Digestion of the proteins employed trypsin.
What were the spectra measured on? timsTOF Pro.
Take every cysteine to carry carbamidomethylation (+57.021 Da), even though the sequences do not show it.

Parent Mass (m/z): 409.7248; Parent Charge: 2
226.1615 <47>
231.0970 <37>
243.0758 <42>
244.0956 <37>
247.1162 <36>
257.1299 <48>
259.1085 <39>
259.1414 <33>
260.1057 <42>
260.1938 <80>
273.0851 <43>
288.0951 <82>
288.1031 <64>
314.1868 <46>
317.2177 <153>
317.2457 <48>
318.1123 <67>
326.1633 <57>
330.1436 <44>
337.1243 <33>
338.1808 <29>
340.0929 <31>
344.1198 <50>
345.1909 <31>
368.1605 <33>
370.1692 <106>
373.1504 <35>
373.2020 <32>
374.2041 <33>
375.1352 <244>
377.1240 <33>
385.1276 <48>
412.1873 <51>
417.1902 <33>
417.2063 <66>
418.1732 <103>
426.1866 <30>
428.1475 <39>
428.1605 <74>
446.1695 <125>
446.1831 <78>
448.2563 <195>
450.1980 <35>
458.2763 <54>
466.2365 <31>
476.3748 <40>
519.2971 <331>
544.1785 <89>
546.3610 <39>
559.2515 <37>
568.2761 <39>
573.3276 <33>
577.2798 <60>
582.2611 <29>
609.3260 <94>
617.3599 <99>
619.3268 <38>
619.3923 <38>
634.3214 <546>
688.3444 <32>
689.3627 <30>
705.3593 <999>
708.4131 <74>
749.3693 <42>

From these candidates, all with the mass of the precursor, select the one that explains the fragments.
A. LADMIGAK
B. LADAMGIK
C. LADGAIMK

B fits best. The counts of b and y ions that match are 3 for A, 7 for B and 3 for C.

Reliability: 99%
Identified fragments: 260.1057: int. AMG | 260.1938: y2 | 317.2177: y3 | 318.1123: int. DAM | 375.1352: int. DAMG | 448.2563: y4 | 519.2971: y5 | 559.2515: b6 | 634.3214: y6 | 688.3444: y7-NH3 | 705.3593: y7